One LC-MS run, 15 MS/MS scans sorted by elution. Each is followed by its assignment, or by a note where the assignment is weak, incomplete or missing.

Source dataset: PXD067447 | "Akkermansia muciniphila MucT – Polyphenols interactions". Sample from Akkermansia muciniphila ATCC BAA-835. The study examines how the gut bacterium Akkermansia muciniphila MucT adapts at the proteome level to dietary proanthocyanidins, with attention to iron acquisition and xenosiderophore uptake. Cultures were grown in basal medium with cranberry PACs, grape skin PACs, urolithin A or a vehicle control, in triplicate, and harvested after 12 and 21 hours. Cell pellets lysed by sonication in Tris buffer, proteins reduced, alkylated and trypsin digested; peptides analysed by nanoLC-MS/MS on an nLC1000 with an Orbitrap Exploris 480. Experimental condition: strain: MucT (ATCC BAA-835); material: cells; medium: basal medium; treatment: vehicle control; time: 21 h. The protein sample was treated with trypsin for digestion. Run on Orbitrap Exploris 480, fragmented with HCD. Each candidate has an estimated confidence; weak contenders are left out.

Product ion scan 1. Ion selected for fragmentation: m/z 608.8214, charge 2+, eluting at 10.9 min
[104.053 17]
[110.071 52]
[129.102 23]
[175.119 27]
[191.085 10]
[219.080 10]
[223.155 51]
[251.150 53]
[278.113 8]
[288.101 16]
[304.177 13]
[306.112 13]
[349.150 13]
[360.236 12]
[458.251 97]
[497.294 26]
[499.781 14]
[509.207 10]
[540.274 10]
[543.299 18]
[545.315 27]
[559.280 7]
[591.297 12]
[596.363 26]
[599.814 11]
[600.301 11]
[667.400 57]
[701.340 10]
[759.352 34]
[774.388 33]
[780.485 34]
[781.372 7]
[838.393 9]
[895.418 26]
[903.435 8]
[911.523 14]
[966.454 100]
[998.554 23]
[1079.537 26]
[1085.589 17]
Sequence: MSSMLAVHGKR (0.99)
Modified residues: none
Formula: C50H89N17O14S2
Order not fixed by the main ion series: G9-K10
Annotation: y6 667.400, H immonium 110.071, y7 780.485, y1 175.119, y5 596.363, y4 497.294, y9 998.554, y10^2 543.299, y10 1085.589, M immonium 104.053, b3-18 288.101, y9^2 499.781, y8 911.523, b3 306.112, y3 360.236, precursor-18^2 599.814, precursor-17^2 600.301, b2 219.080, a2 191.085
Further peaks fit a co-eluting peptide: HLAGHQDPWR (2+, m/z 608.80): b2 251.150, y3 458.251, y5 701.340, b7 759.352, y6 838.393, y7 895.418, y8 966.454, y9 1079.537

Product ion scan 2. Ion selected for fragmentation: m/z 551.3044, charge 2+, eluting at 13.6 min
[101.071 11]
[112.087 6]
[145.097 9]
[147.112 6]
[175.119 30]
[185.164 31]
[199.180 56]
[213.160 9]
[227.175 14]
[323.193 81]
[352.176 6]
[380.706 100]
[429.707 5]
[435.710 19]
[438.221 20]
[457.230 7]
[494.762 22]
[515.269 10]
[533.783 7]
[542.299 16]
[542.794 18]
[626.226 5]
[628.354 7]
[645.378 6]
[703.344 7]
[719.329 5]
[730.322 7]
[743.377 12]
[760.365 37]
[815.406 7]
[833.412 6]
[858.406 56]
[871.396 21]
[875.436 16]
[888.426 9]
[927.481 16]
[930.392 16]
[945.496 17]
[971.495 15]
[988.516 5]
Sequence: LIDDLNSRR (0.99)
Modified residues: none
Formula: C45H80N16O16
Order not fixed by the main ion series: L5-R8
Annotation: y6^2 380.706, y5^2 323.193, a2 199.180, y7-17 858.406, y1 175.119, y8^2 494.762, y7^2 438.221, precursor-17^2 542.794, y7 875.436, precursor-18^2 542.299, b8 927.481, y8-17 971.495, b2 227.175, y6-17 743.377, y4-17 515.269, b4 457.230, y5-17 628.354, y5 645.378, R-17 immonium 112.087, y7-17^2 429.707, y8 988.516

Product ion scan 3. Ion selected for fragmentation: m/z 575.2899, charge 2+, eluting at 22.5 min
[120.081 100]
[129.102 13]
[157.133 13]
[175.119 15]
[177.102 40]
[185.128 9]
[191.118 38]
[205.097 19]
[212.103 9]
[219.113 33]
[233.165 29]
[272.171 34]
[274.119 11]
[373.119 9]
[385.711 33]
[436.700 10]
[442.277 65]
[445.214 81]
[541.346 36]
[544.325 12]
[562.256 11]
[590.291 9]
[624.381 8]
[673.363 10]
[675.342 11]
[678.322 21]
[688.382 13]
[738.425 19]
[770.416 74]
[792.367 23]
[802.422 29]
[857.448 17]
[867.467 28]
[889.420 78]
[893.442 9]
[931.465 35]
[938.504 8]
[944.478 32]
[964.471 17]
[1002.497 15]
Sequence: FAENM(+15.99)VGLPR (0.99)
Modified residues: oxidation on M5
Formula: C50H80N14O15S
Order not fixed by the main ion series: G7-L8
Annotation: F immonium 120.081, y4 442.277, a2 191.118, y5 541.346, y8 931.465, y2 272.171, b2 219.113, y7 802.422, y8-64 867.467, y7-64 738.425, y9 1002.497, y1 175.119, y6 688.382, y6-64 624.381, y9-64 938.504

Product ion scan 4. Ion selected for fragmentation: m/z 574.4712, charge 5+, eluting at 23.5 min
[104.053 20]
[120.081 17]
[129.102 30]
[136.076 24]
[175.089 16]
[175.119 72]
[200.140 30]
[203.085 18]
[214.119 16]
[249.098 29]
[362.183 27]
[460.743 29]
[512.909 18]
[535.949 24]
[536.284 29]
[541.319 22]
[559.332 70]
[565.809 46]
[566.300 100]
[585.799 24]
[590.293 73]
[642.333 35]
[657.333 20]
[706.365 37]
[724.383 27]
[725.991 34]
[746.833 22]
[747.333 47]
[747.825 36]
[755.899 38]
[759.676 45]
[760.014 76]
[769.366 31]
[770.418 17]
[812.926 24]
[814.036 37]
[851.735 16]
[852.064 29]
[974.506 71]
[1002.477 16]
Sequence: MAILYTGEEHDTPKMADEQRDYVR (0.90)
Modified residues: none
Formula: C122H190N34O42S2
Order not fixed by the main ion series: M1-A2, G7-V23
Annotation: y19^3 isotope 760.014, y1 175.119, y19^3 759.676, y20^3 814.036, y18^3 725.991, y21^3 isotope 852.064, Y immonium 136.076, M immonium 104.053, b2 203.085, y21^3 851.735, a2 175.089

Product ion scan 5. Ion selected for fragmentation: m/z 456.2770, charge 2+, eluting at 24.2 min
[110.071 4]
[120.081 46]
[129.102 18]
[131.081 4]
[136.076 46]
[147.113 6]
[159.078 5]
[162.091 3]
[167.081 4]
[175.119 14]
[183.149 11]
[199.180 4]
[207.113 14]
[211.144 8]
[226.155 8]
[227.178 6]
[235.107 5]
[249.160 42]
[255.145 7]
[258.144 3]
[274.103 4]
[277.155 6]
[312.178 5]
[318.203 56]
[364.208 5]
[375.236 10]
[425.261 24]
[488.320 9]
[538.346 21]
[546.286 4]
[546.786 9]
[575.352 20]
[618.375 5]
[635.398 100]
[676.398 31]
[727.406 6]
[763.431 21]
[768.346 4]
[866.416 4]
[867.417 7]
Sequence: YLPLLHR (0.99)
Modified residues: none
Formula: C44H70N12O9
Order not fixed by the main ion series: Y1-L2
Annotation: y5 635.398, y5^2 318.203, Y immonium 136.076, a2 249.160, y3 425.261, y4 538.346, y1 175.119, int(LP-28) 183.149, int(LP) 211.144, b2 277.155, y2 312.178, y5-17 618.375, H immonium 110.071

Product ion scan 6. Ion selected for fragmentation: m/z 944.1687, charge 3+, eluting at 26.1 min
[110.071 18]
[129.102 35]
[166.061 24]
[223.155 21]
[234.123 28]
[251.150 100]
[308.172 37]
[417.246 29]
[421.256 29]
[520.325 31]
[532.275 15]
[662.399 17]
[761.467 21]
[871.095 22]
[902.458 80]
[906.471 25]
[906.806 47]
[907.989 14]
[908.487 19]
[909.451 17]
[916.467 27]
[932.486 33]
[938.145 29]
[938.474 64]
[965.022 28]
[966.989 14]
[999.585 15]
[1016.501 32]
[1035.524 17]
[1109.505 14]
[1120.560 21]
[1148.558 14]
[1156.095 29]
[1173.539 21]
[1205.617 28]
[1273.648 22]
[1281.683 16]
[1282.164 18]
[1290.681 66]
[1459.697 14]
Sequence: LHGLVAAVHTPFKADGSLNPSSVDAQAK (0.99)
Modified residues: none
Formula: C125H200N36O39
Order not fixed by the main ion series: P11-K13, A14-D15, G16-L18, P20-V23, A25-K28
Annotation: b2 251.150, y9 902.458, y26^2 1290.681, y27^3 isotope 906.806, b3 308.172, y1-18 129.102, y10 1016.501, b5 520.325, y23^2 1156.095, y4 417.246, b4 421.256, y24^2 1205.617, b19^2 965.022, y18^2 916.467, y27^3 906.471, y13 1273.648, b8 761.467, y22^2 1120.560, a2 223.155, b18^2 isotope 908.487, y26-17^2 1282.164, H immonium 110.071, y20^2 1035.524, b7 662.399, y26-18^2 1281.683, y5 532.275, b10 999.585, y15 1459.697, b18^2 907.989, y19^2 966.989

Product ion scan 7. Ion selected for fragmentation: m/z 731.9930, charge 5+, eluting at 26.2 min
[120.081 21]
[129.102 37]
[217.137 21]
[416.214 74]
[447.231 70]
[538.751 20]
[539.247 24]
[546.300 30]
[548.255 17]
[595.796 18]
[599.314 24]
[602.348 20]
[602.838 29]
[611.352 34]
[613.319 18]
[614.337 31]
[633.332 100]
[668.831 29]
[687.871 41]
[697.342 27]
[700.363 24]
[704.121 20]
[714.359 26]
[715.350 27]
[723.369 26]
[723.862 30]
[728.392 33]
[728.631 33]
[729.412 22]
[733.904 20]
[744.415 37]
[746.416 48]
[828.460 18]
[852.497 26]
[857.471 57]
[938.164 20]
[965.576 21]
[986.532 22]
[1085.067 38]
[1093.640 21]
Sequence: RIEAETKTAGGLFLPDTAKEKPQEAEVISVGTGGR (0.90)
Modified residues: none
Formula: C158H263N45O54
Order not fixed by the main ion series: R1-E5, T8-L12, P15-V27, G31-R35
Annotation: y7 633.332, int(DTAK) 416.214, y5 447.231, y8 746.416, b13^2 687.871, y21^2 1085.067, b14^2 744.415, precursor-18^5 728.392, b12^2 614.337, y6 546.300, b6 700.363, b5 599.314, F immonium 120.081, b7 828.460

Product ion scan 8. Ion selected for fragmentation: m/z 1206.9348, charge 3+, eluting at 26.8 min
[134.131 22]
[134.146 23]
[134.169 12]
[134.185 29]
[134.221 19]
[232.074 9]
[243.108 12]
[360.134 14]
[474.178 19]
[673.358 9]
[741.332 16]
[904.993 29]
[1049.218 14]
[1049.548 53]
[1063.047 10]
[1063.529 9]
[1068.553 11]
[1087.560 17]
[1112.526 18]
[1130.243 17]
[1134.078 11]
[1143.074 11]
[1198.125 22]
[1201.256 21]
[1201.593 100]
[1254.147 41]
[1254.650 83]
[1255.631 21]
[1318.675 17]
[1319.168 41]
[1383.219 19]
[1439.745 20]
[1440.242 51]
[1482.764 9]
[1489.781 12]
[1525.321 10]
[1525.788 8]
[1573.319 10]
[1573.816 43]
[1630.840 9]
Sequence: CQQNPAVNKEPWVSNDKSQLGGFVYRPGVSSAR (0.90)
Modified residues: none
Formula: C157H244N48O49S
Order not fixed by the main ion series: C1-Q2, P5-V7, N8-K9, P11-V13, S14-D16, K17-R26, P27-R33
Annotation: y23^2 isotope 1254.650, y26^2 isotope 1440.242, y23^2 1254.147, y24^2 isotope 1319.168, y17^2 904.993, precursor-17^3 1201.256, y26^2 1439.745, b4 474.178, b10 1112.526, y24^2 1318.675, b7 741.332, b3 360.134, y29^2 1573.319, y20^2 1063.047, b2 232.074, y7 673.358

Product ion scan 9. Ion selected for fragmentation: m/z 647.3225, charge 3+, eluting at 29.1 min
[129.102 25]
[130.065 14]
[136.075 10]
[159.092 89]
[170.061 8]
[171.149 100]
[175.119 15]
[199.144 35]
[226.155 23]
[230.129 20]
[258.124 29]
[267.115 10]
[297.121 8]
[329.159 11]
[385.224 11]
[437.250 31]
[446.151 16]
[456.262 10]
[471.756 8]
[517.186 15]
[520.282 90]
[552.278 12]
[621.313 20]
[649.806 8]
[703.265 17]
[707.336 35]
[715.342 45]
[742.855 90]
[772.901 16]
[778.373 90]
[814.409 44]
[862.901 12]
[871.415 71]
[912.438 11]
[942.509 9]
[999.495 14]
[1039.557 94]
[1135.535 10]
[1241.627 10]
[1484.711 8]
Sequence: VVWAAGDSDPKVYDYVR (0.99)
Modified residues: none
Formula: C89H130N22O27
Order not fixed by the main ion series: G6-D7, S8-D9, Y15-V16
Annotation: a2 171.149, y8 1039.557, y13^2 742.855, y14^2 778.373, y8^2 520.282, W immonium 159.092, y15^2 871.415, y5 715.342, y6 814.409, y12^2 707.336, b2 199.144, y3 437.250, int(WA) 258.124, int(PK) 226.155, int(WA-28) 230.129, y10^2 621.313, y1 175.119, y15-17^2 862.901, y4 552.278, b3 385.224, y16-17^2 912.438, int(WAA) 329.159, Y immonium 136.075, y10 1241.627, b4 456.262, y7 942.509, y13 1484.711, y7^2 471.756

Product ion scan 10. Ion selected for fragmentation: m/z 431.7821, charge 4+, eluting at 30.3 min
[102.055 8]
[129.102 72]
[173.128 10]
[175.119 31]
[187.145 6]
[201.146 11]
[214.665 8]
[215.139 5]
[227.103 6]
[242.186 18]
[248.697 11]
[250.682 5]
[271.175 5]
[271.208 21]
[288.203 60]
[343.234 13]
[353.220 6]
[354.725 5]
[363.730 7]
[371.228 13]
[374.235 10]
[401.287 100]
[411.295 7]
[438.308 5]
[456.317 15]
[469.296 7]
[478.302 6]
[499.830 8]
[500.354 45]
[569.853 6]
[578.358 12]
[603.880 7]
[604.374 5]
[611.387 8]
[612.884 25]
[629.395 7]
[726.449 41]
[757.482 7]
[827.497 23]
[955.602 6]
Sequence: LKTLLSLKTPEVIIR (0.99)
Modified residues: none
Formula: C80H146N20O21
Order not fixed by the main ion series: L1-K2, S6-L7
Annotation: y3 401.287, y2 288.203, y4 500.354, y6 726.449, y1 175.119, b11^2 612.884, y7 827.497, b2 242.186, b4 456.317, b3 343.234, y10^2 578.358, y3^2 201.146, b9^2 499.830, y5-18 611.387, E immonium 102.055, y6^2 363.730, b11-18^2 603.880, y8-18^2 469.296, y5 629.395, int(PE) 227.103, y8 955.602, y8^2 478.302, int(TL-28) 187.145, y2-17 271.175, b11-17^2 604.374, b4-18 438.308, y6-18^2 354.725, y4^2 250.682, int(TL) 215.139

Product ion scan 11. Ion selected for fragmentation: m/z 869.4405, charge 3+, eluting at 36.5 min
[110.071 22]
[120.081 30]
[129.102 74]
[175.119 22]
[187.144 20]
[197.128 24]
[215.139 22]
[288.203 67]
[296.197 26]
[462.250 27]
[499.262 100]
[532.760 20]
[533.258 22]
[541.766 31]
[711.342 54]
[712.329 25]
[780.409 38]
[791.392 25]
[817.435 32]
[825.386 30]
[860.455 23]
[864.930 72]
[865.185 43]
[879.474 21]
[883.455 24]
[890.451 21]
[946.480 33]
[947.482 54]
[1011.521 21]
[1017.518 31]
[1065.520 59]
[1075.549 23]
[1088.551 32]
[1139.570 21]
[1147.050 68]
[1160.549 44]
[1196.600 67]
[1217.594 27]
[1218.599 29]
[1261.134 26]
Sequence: ITVYCDDEEDALALKKYFGGTVR (0.60)
Annotation: y20^2 1147.050, y21^2 1196.600, y19^2 1065.520, y17-18^2 947.482, F immonium 120.081, b3-18 296.197, b2-18 197.128, y1 175.119, b2 215.139, y16-17^2 890.451, a2 187.144
Further peaks fit a co-eluting peptide: RAAAEPDNKELQEQLAQFSKEAAEQQVALCR (4+, m/z 868.69): y4 462.250, b5 499.262, b7 711.342, y7 817.435, b8 825.386, y8 946.480, y9 1017.518, y10 1088.551, y11 1217.594

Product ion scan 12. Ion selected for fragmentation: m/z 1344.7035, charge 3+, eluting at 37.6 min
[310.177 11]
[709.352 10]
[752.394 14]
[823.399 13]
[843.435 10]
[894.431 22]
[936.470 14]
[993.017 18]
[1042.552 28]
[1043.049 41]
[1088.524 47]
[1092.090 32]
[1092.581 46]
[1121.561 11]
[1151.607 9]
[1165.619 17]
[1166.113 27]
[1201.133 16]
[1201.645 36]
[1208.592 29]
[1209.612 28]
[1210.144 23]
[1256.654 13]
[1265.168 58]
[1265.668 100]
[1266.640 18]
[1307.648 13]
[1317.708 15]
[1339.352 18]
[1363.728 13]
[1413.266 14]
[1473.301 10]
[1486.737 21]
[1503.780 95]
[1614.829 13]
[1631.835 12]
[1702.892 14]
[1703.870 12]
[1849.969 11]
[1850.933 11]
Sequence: LNSDGSTVKGEPSTLKAGEIVVFAQPVVSNIANGNEVYK (0.90)
Modified residues: none
Formula: C177H287N47O60
Order not fixed by the main ion series: L1-E11, P12-L15, G18-E19, P26-V27, N30-I31, G34-V37, Y38-K39
Annotation: b25^2 isotope 1265.668, y14 1503.780, b25^2 1265.168, b11 1088.524, b21^2 isotope 1043.049, b24^2 isotope 1201.645, b22^2 1092.090, y11 1208.592, b21^2 1042.552, b23^2 isotope 1166.113, y8 894.431, b15 1486.737, b20^2 993.017, b23^2 1165.619, b24^2 1201.133, y16 1702.892, y14^2 752.394, b19^2 936.470, y12 1307.648, b16 1614.829, y7 823.399, b25-17^2 1256.654, y15 1631.835, y10 1121.561, y36-17^2 1850.933, y17 1849.969, y2 310.177, b17^2 843.435, y6 709.352

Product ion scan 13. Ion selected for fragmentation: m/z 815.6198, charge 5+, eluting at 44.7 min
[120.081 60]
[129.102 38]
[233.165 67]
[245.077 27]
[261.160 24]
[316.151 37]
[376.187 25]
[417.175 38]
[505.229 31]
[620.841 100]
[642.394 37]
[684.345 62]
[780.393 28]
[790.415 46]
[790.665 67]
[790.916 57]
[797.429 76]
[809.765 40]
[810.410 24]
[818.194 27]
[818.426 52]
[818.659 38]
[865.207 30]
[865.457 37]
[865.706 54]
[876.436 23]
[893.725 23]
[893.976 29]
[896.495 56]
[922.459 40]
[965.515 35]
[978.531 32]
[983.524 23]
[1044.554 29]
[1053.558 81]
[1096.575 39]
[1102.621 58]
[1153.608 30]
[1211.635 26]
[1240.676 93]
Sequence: RIQNGDIVSLDVGAIVDGWHGDNAMTVPVGMVDPEKLR (0.60)
Annotation: y11^2 620.841, y11 1240.676, b7 797.429, b6 684.345, b8 896.495, int(SLD) 316.151, y5 642.394, b9-18 965.515, y9 1044.554, b7-17 780.393, b11 1211.635, b9 983.524

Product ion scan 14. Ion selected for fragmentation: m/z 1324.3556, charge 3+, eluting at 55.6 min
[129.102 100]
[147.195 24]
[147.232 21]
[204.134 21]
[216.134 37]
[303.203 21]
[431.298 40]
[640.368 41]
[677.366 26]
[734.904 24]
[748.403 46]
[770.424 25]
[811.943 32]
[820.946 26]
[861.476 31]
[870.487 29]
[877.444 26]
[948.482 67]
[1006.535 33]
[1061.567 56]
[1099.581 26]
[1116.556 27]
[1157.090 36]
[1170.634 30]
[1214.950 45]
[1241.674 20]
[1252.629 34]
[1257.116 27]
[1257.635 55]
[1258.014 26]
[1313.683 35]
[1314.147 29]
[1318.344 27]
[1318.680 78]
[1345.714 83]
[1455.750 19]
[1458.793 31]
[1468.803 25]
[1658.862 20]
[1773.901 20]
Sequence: ISKPVDSSKEVAQVATVSANWDAEIGNIIAEAMDKVGK (0.99)
Modified residues: none
Formula: C172H284N46O59S
Order not fixed by the main ion series: I1-K3, P4-D6, S7-V11, Q13-V14, S18-N20, A23-E24, G26-I28, M33-D34, G37-K38
Annotation: y1-18 129.102, y13 1345.714, precursor-17^3 1318.680, y9 948.482, y10 1061.567, y7 748.403, y35^3 1214.950, b6 640.368, y4 431.298, int(SK) 216.134, b22^2 1157.090, b25^2 1313.683, b20^2 1006.535, b16-18^2 811.943, y14 1458.793, b17-18^2 861.476, b11 1170.634, b17^2 870.487, b24^2 1257.116, precursor-18^3 1318.344, y21^2 1116.556, b16^2 820.946, b21^2 1099.581, y6 677.366, y8 877.444, b15^2 770.424, b14 1468.803, b14^2 734.904, y3 303.203, y2 204.134, y16 1658.862, b12 1241.674, y17 1773.901, b28^2 1455.750

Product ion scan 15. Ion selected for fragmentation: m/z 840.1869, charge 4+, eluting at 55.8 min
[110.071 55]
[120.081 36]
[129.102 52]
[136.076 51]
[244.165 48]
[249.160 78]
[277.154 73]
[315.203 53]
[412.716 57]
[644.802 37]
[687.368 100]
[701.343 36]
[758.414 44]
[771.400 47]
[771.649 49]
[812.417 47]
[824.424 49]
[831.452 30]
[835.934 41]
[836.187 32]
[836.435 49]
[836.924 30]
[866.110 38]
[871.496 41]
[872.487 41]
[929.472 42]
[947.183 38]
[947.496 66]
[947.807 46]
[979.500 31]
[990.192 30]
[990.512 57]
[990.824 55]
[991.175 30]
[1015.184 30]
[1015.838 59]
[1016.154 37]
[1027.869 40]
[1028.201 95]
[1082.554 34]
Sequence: IYLEMLEKEGMQPIREVVEFVHSLGDAPK (0.60)
Annotation: y7 687.368, y27^3 isotope 1028.201, a2 249.160, b2 277.154, y8^2 412.716, H immonium 110.071, y3 315.203, y1-18 129.102, Y immonium 136.076, precursor-17^4 2nd isotope 836.435, y8 824.424, y2 244.165, b20^3 812.417, precursor-17^4 835.934, y27^3 1027.869, F immonium 120.081, precursor-17^4 isotope 836.187, b26^3 1015.184